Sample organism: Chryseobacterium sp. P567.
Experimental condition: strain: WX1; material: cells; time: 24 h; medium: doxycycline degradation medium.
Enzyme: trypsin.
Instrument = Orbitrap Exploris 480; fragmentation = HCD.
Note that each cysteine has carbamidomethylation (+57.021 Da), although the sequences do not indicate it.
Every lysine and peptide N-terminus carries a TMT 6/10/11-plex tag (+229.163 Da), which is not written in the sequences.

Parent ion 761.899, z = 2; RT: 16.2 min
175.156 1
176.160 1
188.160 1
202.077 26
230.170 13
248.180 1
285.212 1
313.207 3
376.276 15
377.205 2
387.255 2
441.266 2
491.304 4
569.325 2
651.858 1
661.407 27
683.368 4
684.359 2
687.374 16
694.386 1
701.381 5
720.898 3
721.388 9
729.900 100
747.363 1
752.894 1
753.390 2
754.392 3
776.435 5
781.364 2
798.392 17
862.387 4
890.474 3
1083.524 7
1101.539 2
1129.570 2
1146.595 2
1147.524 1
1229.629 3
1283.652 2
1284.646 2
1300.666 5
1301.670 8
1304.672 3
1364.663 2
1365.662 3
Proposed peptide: M[Oxidation]QQNN[Deamidated]GIDK, likely / M[Oxidation]QQNN[Deamidated]GLDK, unlikely
Measured neutral mass: 1521.783 Da
Labelled peaks, assuming the first:
* 376.276 = y(1)
* 491.304 = y(2)
* 661.407 = y(4)
* 776.435 = y(5)
* 890.474 = y(6)
* 1146.595 = y(8)
* 377.205 = b(1)
* 747.363 = b(4)
* 862.387 = b(5)
* 1147.524 = b(8)
* 1129.570 = y(8)-NH3
* 441.266 = b(2)-CH4SO
* 569.325 = b(3)-CH4SO
* 683.368 = b(4)-CH4SO
* 798.392 = b(5)-CH4SO
* 1083.524 = b(8)-CH4SO
* 729.900 = precursor-CH4SO^2
* 752.894 = precursor-H2O^2
* 753.390 = precursor-NH3^2
* 230.170 = whole tag